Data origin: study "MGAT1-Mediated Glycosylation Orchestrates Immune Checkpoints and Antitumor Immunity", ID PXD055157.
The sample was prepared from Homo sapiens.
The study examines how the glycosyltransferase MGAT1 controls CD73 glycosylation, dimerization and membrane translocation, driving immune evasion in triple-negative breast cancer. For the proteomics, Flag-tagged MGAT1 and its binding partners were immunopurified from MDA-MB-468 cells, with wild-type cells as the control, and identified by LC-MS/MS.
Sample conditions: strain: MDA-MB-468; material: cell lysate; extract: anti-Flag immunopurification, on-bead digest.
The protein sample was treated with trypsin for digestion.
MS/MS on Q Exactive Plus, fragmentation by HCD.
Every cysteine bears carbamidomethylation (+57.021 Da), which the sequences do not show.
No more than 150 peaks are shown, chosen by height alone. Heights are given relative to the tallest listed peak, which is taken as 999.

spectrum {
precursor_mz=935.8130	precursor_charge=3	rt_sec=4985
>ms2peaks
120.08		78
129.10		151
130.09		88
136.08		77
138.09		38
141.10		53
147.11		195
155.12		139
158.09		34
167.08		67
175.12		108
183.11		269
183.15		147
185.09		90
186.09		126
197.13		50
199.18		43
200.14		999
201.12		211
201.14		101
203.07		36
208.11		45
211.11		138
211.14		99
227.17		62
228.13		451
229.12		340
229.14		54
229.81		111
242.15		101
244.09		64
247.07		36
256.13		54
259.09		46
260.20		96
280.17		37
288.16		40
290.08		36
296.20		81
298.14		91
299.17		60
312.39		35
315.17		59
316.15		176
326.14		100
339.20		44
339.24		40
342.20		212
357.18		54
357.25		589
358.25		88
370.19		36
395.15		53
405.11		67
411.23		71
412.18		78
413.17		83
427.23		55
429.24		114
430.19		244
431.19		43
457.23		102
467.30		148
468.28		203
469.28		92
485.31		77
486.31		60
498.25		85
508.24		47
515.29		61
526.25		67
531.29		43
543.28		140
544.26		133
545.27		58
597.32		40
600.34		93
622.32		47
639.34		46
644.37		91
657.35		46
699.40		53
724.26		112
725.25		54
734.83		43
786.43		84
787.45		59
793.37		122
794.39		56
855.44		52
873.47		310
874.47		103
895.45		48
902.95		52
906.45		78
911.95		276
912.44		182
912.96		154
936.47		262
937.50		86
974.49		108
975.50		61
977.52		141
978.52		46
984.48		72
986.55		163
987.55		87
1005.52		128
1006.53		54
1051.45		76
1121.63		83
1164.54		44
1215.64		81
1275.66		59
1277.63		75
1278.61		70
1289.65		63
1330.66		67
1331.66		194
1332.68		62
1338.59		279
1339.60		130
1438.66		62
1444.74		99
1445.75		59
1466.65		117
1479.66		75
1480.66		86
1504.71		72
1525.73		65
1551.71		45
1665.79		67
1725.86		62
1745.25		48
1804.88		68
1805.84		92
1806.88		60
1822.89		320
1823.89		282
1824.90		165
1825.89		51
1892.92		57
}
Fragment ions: {"200.14": "a2", "357.25": "y3", "228.13": "b2", "229.12": "int(DL)", "1822.89": "y16", "873.47": "y8", "1823.89": "y16 M+1", "911.95": "y16²⁺", "183.11": "int(LS-H2O)", "430.19": "b4", "342.20": "int(DLI)", "201.12": "int(LS)", "468.28": "y4-NH3", "147.11": "y1", "912.44": "y16²⁺ M+1", "316.15": "int(LSD)", "1824.90": "y16 M+2", "986.55": "y9", "129.10": "y1-H2O", "467.30": "y4-H2O", "183.15": "int(PL-CO)", "543.28": "b5", "211.11": "b2-NH3", "429.24": "int(LSDL)", "724.26": "int(PSLCE(+21.98)D)", "874.47": "y8 M+1", "457.23": "int(DLID)", "201.14": "a2 M+1", "211.14": "int(PL)", "260.20": "y2", "600.34": "y5", "1805.84": "y16-NH3", "469.28": "y4-NH3 M+1", "298.14": "b3-NH3", "185.09": "int(PS)", "130.09": "y1-NH3", "358.25": "y3 M+1", "987.55": "y9 M+1", "786.43": "y7", "413.17": "b4-NH3", "412.18": "b4-H2O", "485.31": "y4", "1804.88": "y16-H2O", "167.08": "int(PS-H2O)", "526.25": "b5-NH3", "1525.73": "y13", "244.09": "int(DQ)", "1289.65": "y23²⁺", "227.17": "int(LI)", "1725.86": "y15", "315.17": "b3", "229.14": "b2 M+1", "699.40": "y6", "902.95": "y16-H2O²⁺", "1825.89": "y16 M+3", "197.13": "int(VP)", "639.34": "b6-NH3", "339.20": "int(QPL)", "199.18": "int(LI-CO)", "339.24": "y3-H2O", "288.16": "int(LSS)", "203.07": "int(SD)"}
Suggested sequence: NLSDLIDLVPSLCEDLLSSVDQPLK + a sodium ion in place of a proton (+21.982 Da) (site open)
How sure: probable
Protein match: F-actin-capping protein subunit beta (CAPZB, P47756)